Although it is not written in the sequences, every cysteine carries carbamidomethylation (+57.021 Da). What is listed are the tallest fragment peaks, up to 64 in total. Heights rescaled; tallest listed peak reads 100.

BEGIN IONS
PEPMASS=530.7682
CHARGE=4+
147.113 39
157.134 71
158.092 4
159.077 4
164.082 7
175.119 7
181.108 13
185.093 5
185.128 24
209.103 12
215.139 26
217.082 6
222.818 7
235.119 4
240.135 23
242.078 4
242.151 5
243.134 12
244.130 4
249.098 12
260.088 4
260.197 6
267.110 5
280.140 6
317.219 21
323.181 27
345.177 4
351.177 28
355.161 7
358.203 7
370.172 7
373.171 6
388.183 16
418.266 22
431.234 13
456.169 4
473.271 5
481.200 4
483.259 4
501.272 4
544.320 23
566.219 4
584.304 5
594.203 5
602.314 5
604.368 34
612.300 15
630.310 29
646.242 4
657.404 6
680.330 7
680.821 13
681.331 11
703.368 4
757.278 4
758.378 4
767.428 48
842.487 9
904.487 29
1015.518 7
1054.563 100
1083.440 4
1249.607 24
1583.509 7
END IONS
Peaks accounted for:
y1 147.113
a2 215.139
b4-NH3^2 235.119
DGS-H2O internal 242.078
b2 243.134
DGS internal 260.088
y2 260.197
y3 317.219
SVTG internal 345.177
EKD-H2O internal 355.161
EKD internal 373.171
KDGS internal 388.183
y4 418.266
a6 602.314
y6 604.368
b6-H2O 612.300
b6 630.310
y12-H2O^2 680.330
y12-NH3^2 680.821
y7 767.428
y8 904.487
y9-H2O 1015.518
y11 1249.607
Best hit: LEKDGSIQTDEHYSVTGLK
P(correct): 99%
PTMs: none
Monoisotopic mass: 2119.0433 Da
Mass error: +0.2 ppm
Precursor neutral mass: 2119.044 Da
Stretches of unproven order: L1-E2, K3-S6, I7-Q8, T9-E11, S14-V15

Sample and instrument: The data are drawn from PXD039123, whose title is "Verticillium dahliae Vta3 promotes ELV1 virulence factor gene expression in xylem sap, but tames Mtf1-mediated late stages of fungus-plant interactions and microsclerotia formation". In terms of species, the sample is from Verticillium dahliae JR2. Sample conditions: strain: JR2; material: mycelium; medium: potato dextrose medium; time: 5 days growth; extract: GFP-Trap pull-down eluate. Enzyme used for proteolysis: trypsin. What were the spectra measured on? Q Exactive HF. Processing: isotope clusters collapsed and converted to charge 1; other peaks left as measured.